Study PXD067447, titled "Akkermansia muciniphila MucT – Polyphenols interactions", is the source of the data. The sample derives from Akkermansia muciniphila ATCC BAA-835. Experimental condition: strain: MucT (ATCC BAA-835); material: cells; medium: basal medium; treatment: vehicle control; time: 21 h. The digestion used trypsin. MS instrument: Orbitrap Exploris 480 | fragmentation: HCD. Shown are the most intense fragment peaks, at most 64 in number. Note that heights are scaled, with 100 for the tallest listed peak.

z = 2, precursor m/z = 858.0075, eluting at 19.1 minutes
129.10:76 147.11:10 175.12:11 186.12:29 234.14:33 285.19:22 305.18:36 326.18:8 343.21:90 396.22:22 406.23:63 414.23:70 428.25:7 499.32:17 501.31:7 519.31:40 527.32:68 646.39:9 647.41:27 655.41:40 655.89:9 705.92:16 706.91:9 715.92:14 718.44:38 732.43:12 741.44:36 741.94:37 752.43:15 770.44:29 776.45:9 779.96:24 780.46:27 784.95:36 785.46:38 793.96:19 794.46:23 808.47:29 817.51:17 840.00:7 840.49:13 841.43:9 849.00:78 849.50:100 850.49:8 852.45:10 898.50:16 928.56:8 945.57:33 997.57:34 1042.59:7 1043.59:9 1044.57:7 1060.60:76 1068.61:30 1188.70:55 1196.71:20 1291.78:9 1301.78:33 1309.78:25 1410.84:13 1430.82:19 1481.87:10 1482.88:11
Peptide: VGKELKDQVAKLTASK, 99%
Modifications: none
Chemical formula: C75H135N21O24
From protein: Histone family protein DNA-binding protein (Amuc_0281, B2UMR7)
Taxon: Akkermansia muciniphila
Fragment assignments:
mz,ion
129.10,a2
147.11,y1
186.12,int(GK)
234.14,y2
285.19,b3
305.18,y3
396.22,b4-H2O
406.23,y4
414.23,b4
428.25,int(GKEL)
499.32,a5
501.31,y5-H2O
519.31,y5
527.32,b5
646.39,b12-H2O(2+)
647.41,y6
655.41,b6
705.92,b13(2+)
706.91,y13-H2O(2+)
715.92,y13(2+)
718.44,y7
732.43,b14-H2O(2+)
741.44,b14(2+)
741.94,b14(2+) iso1
752.43,b7-H2O
770.44,b7
779.96,y14(2+)
780.46,y14(2+) iso1
784.95,b15(2+)
785.46,b15(2+) iso1
808.47,y15(2+)
817.51,y8
849.00,prec-H2O(2+)
849.50,prec-H2O(2+) iso1
898.50,b8
945.57,y9
997.57,b9
1042.59,y10-H2O
1060.60,y10
1068.61,b10
1188.70,y11
1196.71,b11
1291.78,b12-H2O
1301.78,y12
1309.78,b12
1410.84,b13
1430.82,y13
1481.87,b14
1482.88,b14 iso1